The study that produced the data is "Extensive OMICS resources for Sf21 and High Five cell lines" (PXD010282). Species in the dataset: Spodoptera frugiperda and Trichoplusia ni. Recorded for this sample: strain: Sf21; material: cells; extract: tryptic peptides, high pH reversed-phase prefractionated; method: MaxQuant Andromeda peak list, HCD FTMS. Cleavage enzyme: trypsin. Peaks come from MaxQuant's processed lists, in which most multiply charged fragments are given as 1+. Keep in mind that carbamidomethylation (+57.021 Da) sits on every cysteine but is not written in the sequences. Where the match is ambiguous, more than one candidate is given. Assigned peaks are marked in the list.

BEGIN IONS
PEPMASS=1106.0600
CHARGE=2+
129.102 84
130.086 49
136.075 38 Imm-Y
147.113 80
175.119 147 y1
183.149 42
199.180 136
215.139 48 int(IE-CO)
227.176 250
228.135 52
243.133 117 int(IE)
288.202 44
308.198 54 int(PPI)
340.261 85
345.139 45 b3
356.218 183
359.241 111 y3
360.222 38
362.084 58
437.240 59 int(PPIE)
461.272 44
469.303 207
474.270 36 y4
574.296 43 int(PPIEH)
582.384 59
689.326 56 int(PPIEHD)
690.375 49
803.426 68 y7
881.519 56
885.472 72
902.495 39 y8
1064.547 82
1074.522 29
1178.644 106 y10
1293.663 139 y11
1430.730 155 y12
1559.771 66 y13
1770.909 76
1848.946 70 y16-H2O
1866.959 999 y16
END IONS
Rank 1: TQDPPIEHDLYVSLEDIAR (90%)
Formula: C97H151N25O34; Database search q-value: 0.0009; Measured neutral mass: 2210.105 Da; Order taken from the database: T1-D3, P4-I6, L10-Y11, S13-E15, I17-A18